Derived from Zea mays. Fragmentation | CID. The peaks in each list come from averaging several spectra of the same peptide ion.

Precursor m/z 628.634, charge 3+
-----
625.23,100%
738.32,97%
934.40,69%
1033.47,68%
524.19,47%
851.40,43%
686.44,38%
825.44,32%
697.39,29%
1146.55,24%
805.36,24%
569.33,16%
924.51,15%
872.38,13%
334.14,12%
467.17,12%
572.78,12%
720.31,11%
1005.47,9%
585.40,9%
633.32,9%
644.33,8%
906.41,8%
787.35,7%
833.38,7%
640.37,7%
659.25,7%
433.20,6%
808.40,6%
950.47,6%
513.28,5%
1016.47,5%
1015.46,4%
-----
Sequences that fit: {"KFLEDGDEVILTGC(+57.02)C(+57.02)K": "99%"}
Chemical formula: C80H130N20O28S2
Monoisotopic mass: 1882.8805 Da
Order taken from the database: K1-D5, G6-D7, C14-K16
Assignments: y3 (467.17); y4 (524.19); y5 (625.23); b5 (633.32); y6-H2O (720.31); y6 (738.32); b7-H2O (787.35); b7 (805.36); y7-H2O (833.38); y7 (851.40); a8 (906.41); b8 (934.40); y8 (950.47); a9 (1005.47); b9-H2O (1015.46); b9-H2O isotope (1016.47); b9 (1033.47); b10 (1146.55)